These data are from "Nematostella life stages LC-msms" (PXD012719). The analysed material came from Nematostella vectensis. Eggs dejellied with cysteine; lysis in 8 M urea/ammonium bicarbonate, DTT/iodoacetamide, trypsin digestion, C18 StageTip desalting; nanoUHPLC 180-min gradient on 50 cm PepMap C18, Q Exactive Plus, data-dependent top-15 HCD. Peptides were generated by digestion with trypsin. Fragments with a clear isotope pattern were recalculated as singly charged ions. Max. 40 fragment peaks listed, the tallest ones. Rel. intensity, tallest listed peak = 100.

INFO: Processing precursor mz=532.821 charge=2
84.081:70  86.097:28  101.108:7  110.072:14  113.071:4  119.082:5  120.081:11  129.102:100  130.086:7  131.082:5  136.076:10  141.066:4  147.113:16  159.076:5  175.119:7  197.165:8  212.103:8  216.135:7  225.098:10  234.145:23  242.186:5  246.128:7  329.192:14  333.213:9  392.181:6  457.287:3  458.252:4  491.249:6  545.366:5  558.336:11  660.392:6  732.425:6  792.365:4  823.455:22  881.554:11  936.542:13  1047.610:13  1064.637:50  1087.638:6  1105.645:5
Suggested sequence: KLYDIVVSK
Est. probability: 99%
Other possibilities: nothing close
Modified residues: none
Bond coverage: 7 of 8
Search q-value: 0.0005
Protein's organism: Nematostella vectensis
Ions assigned: 147.113 y1, 234.145 y2, 333.213 y3, 545.366 y5, 660.392 y6, 823.455 y7, 936.542 y8, 242.186 b2, 732.425 b6, 129.102 y1-H2O, 130.086 y1-NH3, 216.135 y2-H2O, 101.108 a1, 1064.637 prec, 392.181 internal LYD, 491.249 internal YDIV, 84.081 immonium K-NH3, 86.097 immonium L/I, 136.076 immonium Y